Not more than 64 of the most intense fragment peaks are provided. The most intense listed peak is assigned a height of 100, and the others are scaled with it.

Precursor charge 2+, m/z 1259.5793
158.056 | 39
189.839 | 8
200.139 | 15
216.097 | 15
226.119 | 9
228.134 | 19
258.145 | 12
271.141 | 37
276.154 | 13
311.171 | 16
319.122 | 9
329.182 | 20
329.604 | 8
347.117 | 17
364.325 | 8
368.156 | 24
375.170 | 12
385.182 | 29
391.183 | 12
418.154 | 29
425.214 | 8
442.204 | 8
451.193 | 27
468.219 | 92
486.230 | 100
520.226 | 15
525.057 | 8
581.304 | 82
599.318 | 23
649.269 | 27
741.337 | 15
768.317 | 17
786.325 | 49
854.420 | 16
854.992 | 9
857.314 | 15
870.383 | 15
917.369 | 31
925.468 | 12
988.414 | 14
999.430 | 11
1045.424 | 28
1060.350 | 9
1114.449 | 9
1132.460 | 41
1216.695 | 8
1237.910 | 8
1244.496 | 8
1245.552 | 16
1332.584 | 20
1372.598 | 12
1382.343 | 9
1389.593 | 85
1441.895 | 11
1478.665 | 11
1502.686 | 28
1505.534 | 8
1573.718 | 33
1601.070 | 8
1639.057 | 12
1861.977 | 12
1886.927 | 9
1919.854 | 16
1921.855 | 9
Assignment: [Carbamyl]-NLNTLC[Carbamidomethyl]WAIGSISGAMHEEDEK 90%
Modified residues: carbamylation on the N-terminus and carbamidomethylation on C6
Elemental formula: C105H164N30O38S2
Calculated monoisotopic mass: 2517.1264 Da
Precursor error: +7.0 ppm
Intensity explained: 79%
Species: Homo sapiens
Assignments: b1+ at 158.056; LN-CO internal at 200.139; NT internal at 216.097; LN internal at 228.134; y2-H2O+ at 258.145; b2+ at 271.141; y2+ at 276.154; LNT-H2O internal at 311.171; C[Carbamidomethyl]W-CO internal at 319.122; LNT internal at 329.182; C[Carbamidomethyl]W internal at 347.117; b3-NH3+ at 368.156; TLC[Carbamidomethyl] internal at 375.170; b3+ at 385.182; y3+ at 391.183; C[Carbamidomethyl]WA internal at 418.154; b4-H2O+ at 468.219; b4+ at 486.230; y4+ at 520.226; b5-H2O+ at 581.304; b5+ at 599.318; y5+ at 649.269; b6-H2O+ at 741.337; y6-H2O+ at 768.317; y6+ at 786.325; y7+ at 917.369; y8+ at 988.414; b8-NH3+ at 999.430; y9+ at 1045.424; y10-H2O+ at 1114.449; y10+ at 1132.460; y11+ at 1245.552; y12+ at 1332.584; y13+ at 1389.593; y14+ at 1502.686; y15+ at 1573.718; y17+ at 1919.854

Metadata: Sample organism: Homo sapiens. Sample details: clinical group: histologically normal; time: adult; material: monocytes; extract: basic reversed-phase peptide fractionation; method: basic reversed-phase fractionation, LTQ Orbitrap Elite; fraction: 04. The peptides come from proteins digested with trypsin. Fragmentation used: HCD.